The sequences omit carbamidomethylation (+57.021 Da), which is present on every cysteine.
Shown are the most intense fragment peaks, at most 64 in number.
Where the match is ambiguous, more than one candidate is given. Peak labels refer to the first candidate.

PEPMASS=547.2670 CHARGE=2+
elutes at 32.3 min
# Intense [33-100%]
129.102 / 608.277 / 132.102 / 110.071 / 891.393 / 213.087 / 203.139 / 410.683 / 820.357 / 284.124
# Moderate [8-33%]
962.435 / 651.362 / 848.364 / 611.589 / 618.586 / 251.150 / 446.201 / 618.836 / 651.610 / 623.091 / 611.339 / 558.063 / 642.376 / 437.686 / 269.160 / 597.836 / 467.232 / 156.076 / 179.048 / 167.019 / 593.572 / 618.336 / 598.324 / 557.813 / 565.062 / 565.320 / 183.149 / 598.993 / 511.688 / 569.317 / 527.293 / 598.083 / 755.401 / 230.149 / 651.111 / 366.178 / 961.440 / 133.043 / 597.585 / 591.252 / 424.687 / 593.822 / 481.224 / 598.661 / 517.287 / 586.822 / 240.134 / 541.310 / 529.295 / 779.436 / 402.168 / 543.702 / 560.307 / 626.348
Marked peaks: 110.071 [immonium H], 132.102 [y(1)], 203.139 [y(2)], 251.150 [b(2)], 284.124 [PDA internal], 366.178 [b(3)], 402.168 [b(7)-NH3 2+], 410.683 [b(7) 2+], 437.686 [b(8)-NH3 2+], 446.201 [b(8) 2+], 591.252 [b(5)-NH3], 608.277 [b(5)], 820.357 [b(7)], 891.393 [b(8)], 962.435 [b(9)]
Likeliest peptide: LHDQNPDAAL
Reliability: secure, 99%
Could also be: nothing close
Theoretical neutral mass: 1092.5200 Da | Precursor error: -0.5 ppm | Matched intensity: 39% | Species: Homo sapiens | Precursor neutral mass: 1092.519 Da | Residues the ladder does not order: L1-H2, Q4-N5, P6-D7

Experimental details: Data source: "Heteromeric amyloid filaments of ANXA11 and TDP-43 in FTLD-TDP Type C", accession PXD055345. The sample analysed here came from Homo sapiens. Conditions of this sample: material: prefrontal cortex, sarkosyl-insoluble filament extract; clinical group: FTLD-TDP type C; extract: sarkosyl-insoluble, chymotrypsin digest; fraction: 1. For digestion, chymotrypsin was used. Data were collected with HCD fragmentation on Q Exactive Plus.